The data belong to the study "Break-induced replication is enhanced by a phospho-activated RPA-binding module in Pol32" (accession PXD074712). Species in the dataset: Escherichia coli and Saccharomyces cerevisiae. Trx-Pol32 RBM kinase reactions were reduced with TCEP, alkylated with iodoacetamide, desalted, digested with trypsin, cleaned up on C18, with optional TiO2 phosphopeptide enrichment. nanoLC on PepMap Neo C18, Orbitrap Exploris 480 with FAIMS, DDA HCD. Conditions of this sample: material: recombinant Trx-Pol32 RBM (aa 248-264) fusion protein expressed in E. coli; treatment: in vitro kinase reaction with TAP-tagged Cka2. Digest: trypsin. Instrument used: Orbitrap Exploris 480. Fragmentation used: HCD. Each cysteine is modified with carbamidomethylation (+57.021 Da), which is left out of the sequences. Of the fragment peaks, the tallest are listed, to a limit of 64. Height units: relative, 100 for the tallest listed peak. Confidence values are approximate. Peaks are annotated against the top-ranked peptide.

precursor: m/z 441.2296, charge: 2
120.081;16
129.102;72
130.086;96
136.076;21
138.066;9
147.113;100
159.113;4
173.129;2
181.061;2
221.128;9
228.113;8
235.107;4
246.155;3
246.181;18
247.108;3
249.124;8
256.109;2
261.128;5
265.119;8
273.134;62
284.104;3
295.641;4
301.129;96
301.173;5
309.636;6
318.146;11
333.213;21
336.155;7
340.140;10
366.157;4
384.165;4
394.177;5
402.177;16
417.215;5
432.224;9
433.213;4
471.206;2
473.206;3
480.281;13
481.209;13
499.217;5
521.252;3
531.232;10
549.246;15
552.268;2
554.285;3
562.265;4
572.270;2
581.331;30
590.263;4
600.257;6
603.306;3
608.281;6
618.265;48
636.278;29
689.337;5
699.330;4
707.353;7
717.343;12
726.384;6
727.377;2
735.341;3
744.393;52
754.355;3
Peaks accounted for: imm(F) at 120.081 | y1-H2O at 129.102 | y1-NH3 at 130.086 | imm(Y) at 136.076 | y1 at 147.113 | TF-CO internal at 221.128 | FS internal at 235.107 | y2 at 246.181 | YT-H2O internal at 247.108 | TF internal at 249.124 | YT internal at 265.119 | a2 at 273.134 | b2 at 301.129 | b5-H2O++ at 309.636 | TFS-H2O internal at 318.146 | y3 at 333.213 | TFS internal at 336.155 | b3-H2O at 384.165 | b3 at 402.177 | precursor-H2O++ at 432.224 | y4 at 480.281 | YTFS internal at 499.217 | a4 at 521.252 | b4-H2O at 531.232 | b4 at 549.246 | y5 at 581.331 | a5 at 608.281 | b5-H2O at 618.265 | b5 at 636.278 | a6 at 707.353 | b6-H2O at 717.343 | y6-H2O at 726.384 | b6 at 735.341 | y6 at 744.393
Best candidate: HYTFSVK
Estimated confidence: confident
Mods: none; Chemical formula: C42H60N10O11; Error: +0.4 ppm; Intensity explained: 86%; Bond coverage: 6 of 6; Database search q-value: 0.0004; Protein match: Protein YobA (yobA, P0AA57); Residues: 118-124